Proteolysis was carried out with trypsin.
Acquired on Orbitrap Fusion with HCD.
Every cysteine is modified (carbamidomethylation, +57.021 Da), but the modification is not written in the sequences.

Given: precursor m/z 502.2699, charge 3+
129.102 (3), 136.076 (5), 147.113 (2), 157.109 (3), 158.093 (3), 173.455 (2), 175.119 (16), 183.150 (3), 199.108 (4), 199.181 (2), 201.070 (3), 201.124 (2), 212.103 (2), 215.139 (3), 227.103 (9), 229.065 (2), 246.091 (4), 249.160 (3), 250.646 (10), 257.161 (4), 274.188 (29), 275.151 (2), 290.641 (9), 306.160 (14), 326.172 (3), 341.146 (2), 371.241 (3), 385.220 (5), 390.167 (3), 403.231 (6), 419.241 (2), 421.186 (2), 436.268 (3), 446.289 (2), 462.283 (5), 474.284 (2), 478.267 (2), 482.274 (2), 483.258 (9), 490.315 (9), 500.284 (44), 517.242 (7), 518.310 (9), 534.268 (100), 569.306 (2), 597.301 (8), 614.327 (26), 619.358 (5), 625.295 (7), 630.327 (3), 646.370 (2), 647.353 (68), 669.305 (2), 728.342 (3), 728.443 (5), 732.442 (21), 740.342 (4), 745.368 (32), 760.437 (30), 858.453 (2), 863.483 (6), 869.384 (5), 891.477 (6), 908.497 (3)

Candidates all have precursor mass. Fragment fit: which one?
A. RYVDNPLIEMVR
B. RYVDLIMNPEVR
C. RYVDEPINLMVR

Candidate B, RYVDLIMNPEVR. Matched b and y ions stand at 8 for A, 13 for B and 5 for C.

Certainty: 99%
Peak identities: 175.119: y1 +R; 274.188: y2 +V; 403.231: y3 +E; 500.284: y4 +P; 250.646: y4²⁺; 614.327: y5 +N; 745.368: y6 +M; 858.453: y7 +I; 419.241: b3 +RYV; 534.268: b4 +D; 647.353: b5 +L; 760.437: b6 +I; 891.477: b7 +M; 157.109: y1-H2O; 158.093: y1-NH3; 257.161: y2-NH3; 385.220: y3-H2O; 482.274: y4-H2O; 483.258: y4-NH3; 597.301: y5-NH3; 728.342: y6-NH3; 517.242: b4-NH3; 630.327: b5-NH3; 619.358: a5; 732.442: a6; 863.483: a7; 199.108: internal-PE-CO; 212.103: internal-NP; 227.103: internal-PE; 246.091: internal-MN; 326.172: internal-PEV; 341.146: internal-NPE; 136.076: imm(Y)